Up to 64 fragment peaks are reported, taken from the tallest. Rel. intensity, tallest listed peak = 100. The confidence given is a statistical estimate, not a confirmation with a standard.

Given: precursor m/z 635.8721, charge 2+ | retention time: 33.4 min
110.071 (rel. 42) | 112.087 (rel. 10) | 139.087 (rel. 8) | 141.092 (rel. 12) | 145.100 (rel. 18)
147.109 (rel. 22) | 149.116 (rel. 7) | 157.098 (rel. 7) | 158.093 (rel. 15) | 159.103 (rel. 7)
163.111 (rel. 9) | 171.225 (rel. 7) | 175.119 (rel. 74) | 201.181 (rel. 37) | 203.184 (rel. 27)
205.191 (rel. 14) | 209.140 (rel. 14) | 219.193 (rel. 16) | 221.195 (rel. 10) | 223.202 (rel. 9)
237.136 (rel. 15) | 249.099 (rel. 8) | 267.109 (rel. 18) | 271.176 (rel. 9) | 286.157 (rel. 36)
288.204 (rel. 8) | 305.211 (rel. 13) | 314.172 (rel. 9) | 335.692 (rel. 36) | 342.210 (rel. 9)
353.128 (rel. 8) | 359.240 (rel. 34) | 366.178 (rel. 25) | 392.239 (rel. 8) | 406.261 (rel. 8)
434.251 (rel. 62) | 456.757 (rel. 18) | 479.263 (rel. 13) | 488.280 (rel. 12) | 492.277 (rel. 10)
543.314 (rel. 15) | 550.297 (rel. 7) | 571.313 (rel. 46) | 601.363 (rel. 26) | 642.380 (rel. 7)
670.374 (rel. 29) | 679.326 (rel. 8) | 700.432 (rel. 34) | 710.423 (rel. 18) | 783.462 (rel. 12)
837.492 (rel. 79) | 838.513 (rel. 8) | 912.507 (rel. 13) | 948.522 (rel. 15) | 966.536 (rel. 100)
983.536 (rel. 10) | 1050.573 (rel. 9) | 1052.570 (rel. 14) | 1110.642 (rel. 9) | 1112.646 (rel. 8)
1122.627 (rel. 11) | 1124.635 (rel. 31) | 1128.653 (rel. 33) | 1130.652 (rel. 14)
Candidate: (itraq8)-EHVIEALR (high, 99%)
Theoretical neutral mass: 1269.7348 Da
Mass error: -4.0 ppm
Explained intensity: 51%
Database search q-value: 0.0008
Order not fixed by the main ion series: none
Identified fragments: [(175.119, "y1"), (288.204, "y2"), (359.240, "y3"), (488.280, "y4"), (601.363, "y5"), (700.432, "y6"), (837.492, "y7"), (434.251, "b1"), (571.313, "b2"), (670.374, "b3"), (783.462, "b4"), (392.239, "b4++"), (912.507, "b5"), (456.757, "b5++"), (983.536, "b6"), (492.277, "b6++"), (158.093, "y1-NH3"), (271.176, "y2-NH3"), (342.210, "y3-NH3"), (406.261, "a1"), (543.314, "a2"), (642.380, "a3"), (209.140, "internal HV-CO"), (237.136, "internal HV"), (314.172, "internal IEA"), (479.263, "internal HVIE"), (110.071, "immonium H"), (112.087, "immonium R-NH3"), (305.211, "intact tag")]

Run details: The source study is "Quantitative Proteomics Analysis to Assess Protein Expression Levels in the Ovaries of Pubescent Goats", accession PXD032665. Organism: Capra hircus. Conditions of this sample: strain: Anhui white goat; material: ovary; itraq mix: prepubertal and pubertal ovaries. The protein sample was treated with trypsin for digestion. Acquisition was done on Q Exactive HF.